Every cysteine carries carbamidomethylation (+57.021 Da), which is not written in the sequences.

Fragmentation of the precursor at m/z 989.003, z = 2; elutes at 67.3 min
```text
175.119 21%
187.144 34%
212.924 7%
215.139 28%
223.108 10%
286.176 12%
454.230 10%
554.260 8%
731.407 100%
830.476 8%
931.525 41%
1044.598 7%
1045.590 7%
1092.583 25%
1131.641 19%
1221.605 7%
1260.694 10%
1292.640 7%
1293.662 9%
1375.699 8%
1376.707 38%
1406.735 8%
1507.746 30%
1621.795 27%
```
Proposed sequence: TLAANMDESLTVPTATSVR - near certain, 99%
PTMs: none
Formula: C82H141N23O31S
Calculated monoisotopic mass: 1975.9885 Da
Explained intensity: 62%
Precursor neutral mass: 1975.991 Da
Labelled peaks: 175.12 y1 | 187.14 a2 | 215.14 b2 | 286.18 b3 | 454.23 b5-NH3 | 731.41 y7 | 830.48 y8 | 931.53 y9 | 1044.60 y10 | 1131.64 y11 | 1260.69 y12 | 1375.70 y13

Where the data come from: The biological source of the sample is Microbacterium sp. The sample: strain: HG3. The peptides come from proteins digested with trypsin. Spectrometer: Q Exactive HF.